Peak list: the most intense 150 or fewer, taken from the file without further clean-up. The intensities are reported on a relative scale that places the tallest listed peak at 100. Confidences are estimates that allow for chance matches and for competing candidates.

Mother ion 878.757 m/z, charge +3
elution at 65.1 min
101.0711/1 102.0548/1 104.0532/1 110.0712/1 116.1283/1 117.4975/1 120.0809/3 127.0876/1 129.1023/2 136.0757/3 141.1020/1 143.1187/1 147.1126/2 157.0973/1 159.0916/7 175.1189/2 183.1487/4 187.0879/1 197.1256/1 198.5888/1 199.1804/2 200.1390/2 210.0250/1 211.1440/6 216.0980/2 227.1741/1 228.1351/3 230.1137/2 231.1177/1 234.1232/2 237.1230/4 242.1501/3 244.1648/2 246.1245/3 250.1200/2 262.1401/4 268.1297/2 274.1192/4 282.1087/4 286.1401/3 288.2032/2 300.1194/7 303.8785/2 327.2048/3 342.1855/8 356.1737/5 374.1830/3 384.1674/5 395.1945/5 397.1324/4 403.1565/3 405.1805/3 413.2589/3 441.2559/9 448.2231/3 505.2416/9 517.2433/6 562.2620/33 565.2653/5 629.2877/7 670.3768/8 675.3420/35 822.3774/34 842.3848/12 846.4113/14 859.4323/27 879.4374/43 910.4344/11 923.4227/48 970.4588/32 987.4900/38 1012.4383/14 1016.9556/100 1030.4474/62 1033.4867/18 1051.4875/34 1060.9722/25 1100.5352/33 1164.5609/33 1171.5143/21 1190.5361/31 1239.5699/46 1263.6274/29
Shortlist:
* GASWTDPDSIPLMVLQTM[Oxidation]LGGWDK (99%)
Chemical formula: C117H180N28O37S2 | Theoretical neutral mass: 2633.2506 Da | Share of listed intensity explained: 52% | Bonds covered: 13 of 23 | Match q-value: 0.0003 | From protein: mitochondrial processing peptidase (PPAR00522_LOCUS13793, A0A7S0V6E6) | Protein positions: 307-330 | Neutral mass: 2633.249 Da
What each peak is: 101.0711 is a2, 104.0532 is Imm-M, 129.1023 is y1-H2O, 147.1126 is y1, 159.0916 is Imm-W, 183.1487 is int. IP-CO, 211.1440 is int. IP, 216.0980 is b3, 228.1351 is int. LGG, 230.1137 is int. QT, 231.1177 is int. MV, 242.1501 is int. LQ, 246.1245 is int. SW-CO, 262.1401 is y2, 274.1192 is int. SW, 282.1087 is int. PDS-H2O, 300.1194 is int. PDS, 342.1855 is int. PLM, 384.1674 is b4-H2O, 441.2559 is int. PLMV, 448.2231 is y3, 505.2416 is y4, 517.2433 is y9-H2O 2+, 562.2620 is y5, 675.3420 is y6, 822.3774 is y7, 859.4323 is y8-CH4SO, 923.4227 is y8, 987.4900 is y9-CH4SO, 1012.4383 is b10-H2O, 1030.4474 is b10, 1033.4867 is y9-H2O, 1051.4875 is y9, 1164.5609 is y10, 1263.6274 is y11

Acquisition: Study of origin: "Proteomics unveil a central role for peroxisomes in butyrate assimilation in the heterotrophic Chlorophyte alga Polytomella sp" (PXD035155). The sample was sourced from Polytomella sp. SAG 198.80. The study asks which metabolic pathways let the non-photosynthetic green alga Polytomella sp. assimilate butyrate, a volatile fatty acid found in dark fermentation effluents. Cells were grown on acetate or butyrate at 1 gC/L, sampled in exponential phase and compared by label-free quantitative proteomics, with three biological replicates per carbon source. Recorded for this sample: strain: SAG 198.80; material: cells; medium: HBP medium with butyrate (1 gC/L); time: exponential growth phase. The protein sample was treated with trypsin for digestion. Run on Q Exactive HF.